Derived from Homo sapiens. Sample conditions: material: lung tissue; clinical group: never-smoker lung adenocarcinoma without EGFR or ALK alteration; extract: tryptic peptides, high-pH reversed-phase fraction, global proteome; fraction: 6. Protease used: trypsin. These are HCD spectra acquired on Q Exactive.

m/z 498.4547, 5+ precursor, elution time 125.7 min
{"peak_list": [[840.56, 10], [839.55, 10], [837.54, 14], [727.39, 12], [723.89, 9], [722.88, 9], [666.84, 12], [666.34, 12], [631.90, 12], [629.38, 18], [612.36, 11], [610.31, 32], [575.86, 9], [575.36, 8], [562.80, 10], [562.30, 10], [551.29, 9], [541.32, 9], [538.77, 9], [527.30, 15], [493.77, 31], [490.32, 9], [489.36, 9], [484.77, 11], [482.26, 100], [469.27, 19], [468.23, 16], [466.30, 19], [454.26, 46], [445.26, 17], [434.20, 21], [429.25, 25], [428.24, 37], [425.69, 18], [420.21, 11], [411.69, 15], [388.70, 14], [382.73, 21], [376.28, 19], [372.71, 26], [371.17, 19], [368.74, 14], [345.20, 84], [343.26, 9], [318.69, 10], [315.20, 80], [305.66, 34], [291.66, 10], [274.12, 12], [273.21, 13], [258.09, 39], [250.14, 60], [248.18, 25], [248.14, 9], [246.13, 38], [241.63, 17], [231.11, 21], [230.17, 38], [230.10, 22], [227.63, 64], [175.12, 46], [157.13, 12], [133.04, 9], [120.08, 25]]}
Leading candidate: [+229.1629]-DHQPC[+57.0215]IIFM[+15.9949]DEIDAIGGRR (probable, 90%)
PTMs: a TMT 6/10/11-plex tag on the N-terminus, carbamidomethylation on C5 and oxidation on M9
Precursor error: +6.8 ppm
Cleavages seen: 11 of 18
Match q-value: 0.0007
Protein match: 26S proteasome regulatory subunit 10B (PSMC6, P62333)
Position in protein: 224-242
Residues whose order the peaks leave open: P4-C5, I6-M9, A14-I15, G16-R18
Fragment assignments:
F immonium	120.08
C(cam) immonium	133.04
y1	175.12
int. PC[+57.0215]-CO	230.10
whole tag	230.17
b2²⁺	241.63
int. C[+57.0215]I-CO	246.13
int. PC[+57.0215]	258.09
int. C[+57.0215]I	274.12
b3²⁺	305.66
y6²⁺	315.20
b1	345.20
int. PC[+57.0215]I	371.17
y7²⁺	372.71
b5-NH3²⁺	425.69
y4-NH3	428.24
y8²⁺	429.25
b5²⁺	434.20
y4	445.26
a2	454.26
b2	482.26
y9-H2O²⁺	484.77
y9²⁺	493.77
b7-NH3²⁺	538.77
y5-NH3	541.32
y10²⁺	551.29
b3	610.31
y6-NH3	612.36
y6	629.38
y7-NH3	727.39